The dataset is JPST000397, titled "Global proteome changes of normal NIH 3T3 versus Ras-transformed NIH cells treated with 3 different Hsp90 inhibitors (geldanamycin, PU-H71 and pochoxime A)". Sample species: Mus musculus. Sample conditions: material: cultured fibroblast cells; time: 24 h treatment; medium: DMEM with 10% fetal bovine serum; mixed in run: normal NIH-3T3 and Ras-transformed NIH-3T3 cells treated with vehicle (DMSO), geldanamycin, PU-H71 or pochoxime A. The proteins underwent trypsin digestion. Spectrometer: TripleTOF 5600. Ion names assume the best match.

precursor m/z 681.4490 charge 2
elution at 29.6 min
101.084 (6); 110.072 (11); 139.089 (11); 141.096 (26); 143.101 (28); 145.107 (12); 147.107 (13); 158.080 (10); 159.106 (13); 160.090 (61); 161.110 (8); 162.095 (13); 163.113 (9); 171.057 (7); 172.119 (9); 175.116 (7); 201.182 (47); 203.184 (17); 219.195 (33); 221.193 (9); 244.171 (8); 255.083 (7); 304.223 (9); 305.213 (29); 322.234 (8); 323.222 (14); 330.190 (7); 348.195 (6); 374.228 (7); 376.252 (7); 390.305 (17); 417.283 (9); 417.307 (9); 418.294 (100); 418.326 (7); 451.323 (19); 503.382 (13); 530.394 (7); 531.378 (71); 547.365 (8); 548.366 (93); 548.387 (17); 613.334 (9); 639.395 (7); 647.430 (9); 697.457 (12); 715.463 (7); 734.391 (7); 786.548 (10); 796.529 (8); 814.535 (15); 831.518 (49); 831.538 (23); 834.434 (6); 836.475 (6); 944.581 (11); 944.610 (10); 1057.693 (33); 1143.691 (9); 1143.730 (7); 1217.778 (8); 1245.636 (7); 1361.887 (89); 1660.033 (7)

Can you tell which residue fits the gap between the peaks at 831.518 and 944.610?
The spacing of 113.092 matches leucine or isoleucine (L/I), whose residue mass is 113.084.

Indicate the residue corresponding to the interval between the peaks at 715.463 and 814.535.
The gap comes to 99.072. The residue that fits is valine (V), residue mass 99.068.

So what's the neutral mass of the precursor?
Evaluating 2 × (m/z − 1.00728) gives 1360.883 Da.

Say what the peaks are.
ion	m/z
y1	451.32
y2	548.37
y3	647.43
y5	831.52
y6	944.61
b1	418.29
b2	531.38
b4	715.46
b5	814.54
b4-H2O	697.46
b5-H2O	796.53
a1	390.31
a2	503.38
p	1361.89
whole tag	305.21

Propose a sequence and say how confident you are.
(+304.21)-ILPSVPK(+304.21), 98%